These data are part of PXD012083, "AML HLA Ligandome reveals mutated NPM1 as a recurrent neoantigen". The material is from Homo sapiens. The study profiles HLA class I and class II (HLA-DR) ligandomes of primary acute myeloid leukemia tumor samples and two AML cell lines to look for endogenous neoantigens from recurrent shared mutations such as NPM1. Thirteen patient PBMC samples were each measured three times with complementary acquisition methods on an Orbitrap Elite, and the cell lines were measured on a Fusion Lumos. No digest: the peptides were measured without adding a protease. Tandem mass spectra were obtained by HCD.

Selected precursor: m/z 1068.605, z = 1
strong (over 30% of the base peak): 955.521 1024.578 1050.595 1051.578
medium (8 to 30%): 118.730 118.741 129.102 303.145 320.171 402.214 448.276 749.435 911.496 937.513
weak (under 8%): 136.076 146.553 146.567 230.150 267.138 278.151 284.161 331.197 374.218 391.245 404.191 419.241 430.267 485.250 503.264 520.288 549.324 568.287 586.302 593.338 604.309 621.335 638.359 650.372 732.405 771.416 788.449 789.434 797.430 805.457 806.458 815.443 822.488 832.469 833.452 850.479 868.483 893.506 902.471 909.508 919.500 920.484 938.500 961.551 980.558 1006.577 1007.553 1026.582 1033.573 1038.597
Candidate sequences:
1. YRVTTKTSL, probability 99%
Modifications: none
Chemical formula: C47H81N13O15
Calculated monoisotopic mass: 1067.5975 Da
Cleavages seen: 7 of 8
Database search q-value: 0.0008
Stretches of unproven order: Y1-R2
Matched peaks: 1051.578 is parent-NH3; 1050.595 is parent-H2O; 749.435 is b6; 320.171 is b2; 448.276 is y4; 937.513 is b8; 833.452 is b7-NH3; 549.324 is y5; 503.264 is b4-NH3; 920.484 is b8-NH3; 650.372 is y6; 419.241 is b3; 520.288 is b4; 331.197 is internal-TTK; 850.479 is b7; 604.309 is b5-NH3; 732.405 is b6-NH3; 919.500 is b8-H2O; 136.076 is immonium Y; 621.335 is b5; 430.267 is y4-H2O; 832.469 is b7-H2O; 822.488 is a7; 391.245 is a3; 593.338 is a5